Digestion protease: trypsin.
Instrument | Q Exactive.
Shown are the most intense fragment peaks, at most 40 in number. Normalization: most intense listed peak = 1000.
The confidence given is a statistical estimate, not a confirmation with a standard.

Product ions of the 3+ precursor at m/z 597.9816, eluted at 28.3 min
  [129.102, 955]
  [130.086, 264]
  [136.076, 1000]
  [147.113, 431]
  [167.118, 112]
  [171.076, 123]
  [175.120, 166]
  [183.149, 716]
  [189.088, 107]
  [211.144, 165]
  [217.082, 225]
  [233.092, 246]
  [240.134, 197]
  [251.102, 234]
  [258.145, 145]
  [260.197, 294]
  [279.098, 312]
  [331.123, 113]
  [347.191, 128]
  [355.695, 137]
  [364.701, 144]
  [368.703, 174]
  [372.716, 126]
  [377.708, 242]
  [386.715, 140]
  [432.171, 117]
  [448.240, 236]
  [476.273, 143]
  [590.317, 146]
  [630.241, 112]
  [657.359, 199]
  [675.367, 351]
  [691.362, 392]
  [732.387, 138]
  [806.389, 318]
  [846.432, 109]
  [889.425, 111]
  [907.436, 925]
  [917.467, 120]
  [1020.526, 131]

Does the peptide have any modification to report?
No modification to report.

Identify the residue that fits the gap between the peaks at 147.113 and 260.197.
A gap of 113.084 fits leucine or isoleucine (L/I), residue mass 113.084.

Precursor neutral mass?
Result 1790.923 Da; calc: (m/z − 1.00728) × 3.

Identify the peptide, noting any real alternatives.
{"KKESTTPITDTNSEIK": 0.99}

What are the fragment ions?
- b2++, 129.102
- y8, 907.436
- int(PI-CO), 183.149
- y1, 147.113
- y6, 691.362
- b6, 675.367
- y7, 806.389
- y2, 260.197
- y1-NH3, 130.086
- b7-H2O++, 377.708
- int(ES), 217.082
- b6-H2O, 657.359
- int(KE-H2O), 240.134
- int(PI), 211.144
- y5, 590.317
- int(KE), 258.145
- y4, 476.273
- b7++, 386.715
- y9, 1020.526
- int(ST-H2O), 171.076
- int(TDTN), 432.171
- int(DTN), 331.123
- y8-H2O, 889.425
- int(ST), 189.088

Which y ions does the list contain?
y1, y2, y4, y5, y6, y7, y8 and y9.

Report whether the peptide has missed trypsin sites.
It contains 2, located after K1 and K2.

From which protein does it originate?
Conserved domain protein (TDE_1615, Q73M94), residues 118 to 133.

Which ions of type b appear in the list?
b2, b6 and b7.